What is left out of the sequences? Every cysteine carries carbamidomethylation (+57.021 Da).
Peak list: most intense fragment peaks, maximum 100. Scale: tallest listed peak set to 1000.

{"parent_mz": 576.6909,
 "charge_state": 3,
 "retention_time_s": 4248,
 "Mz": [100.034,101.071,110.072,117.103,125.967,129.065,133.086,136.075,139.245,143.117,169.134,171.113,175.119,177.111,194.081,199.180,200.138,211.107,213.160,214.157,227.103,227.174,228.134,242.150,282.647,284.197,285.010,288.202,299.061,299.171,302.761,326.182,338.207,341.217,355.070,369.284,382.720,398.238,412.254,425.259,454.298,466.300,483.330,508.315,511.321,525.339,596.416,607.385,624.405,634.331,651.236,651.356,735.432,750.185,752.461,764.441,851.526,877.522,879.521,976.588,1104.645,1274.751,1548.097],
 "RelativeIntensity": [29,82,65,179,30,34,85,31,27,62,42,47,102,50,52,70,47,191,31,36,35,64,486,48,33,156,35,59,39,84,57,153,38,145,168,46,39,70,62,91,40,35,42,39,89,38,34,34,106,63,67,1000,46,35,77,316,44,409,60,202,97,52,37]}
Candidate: VQLLGLQVLLPEHLR
How sure: very high
Next best: nothing close
Mods: none
Chemical formula: C80H138N22O20
Theoretical neutral mass: 1727.0458 Da
Precursor error: +2.9 ppm
Explained intensity: 78%
Backbone bonds with an ion: 12 of 14
Annotated peaks:
101.07 → imm Q
110.07 → imm H
143.12 → int(LG-CO)
171.11 → int(LG)
175.12 → y_1
199.18 → int(LL-CO)
200.14 → a_2
211.11 → b_2-NH3
213.16 → int(VL)
227.10 → int(PE)
227.17 → int(LL)
228.13 → b_2
242.15 → int(QL)
284.20 → int(LLG)
288.20 → y_2
299.17 → int(GLQ)
326.18 → y_5++
341.22 → b_3
382.72 → y_6++
398.24 → int(GLQV)
412.25 → int(QLLG)
425.26 → y_3
454.30 → b_4
483.33 → a_5
511.32 → b_5
607.39 → b_6-NH3
624.41 → b_6
634.33 → y_5-NH3
651.36 → y_5
735.43 → b_7-NH3
752.46 → b_7
764.44 → y_6
851.53 → b_8
877.52 → y_7
976.59 → y_8
1104.65 → y_9
1274.75 → y_11

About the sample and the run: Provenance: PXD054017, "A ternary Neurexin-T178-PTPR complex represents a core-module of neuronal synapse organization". The study covers Mus musculus and Rattus norvegicus. The digest was prepared with trypsin.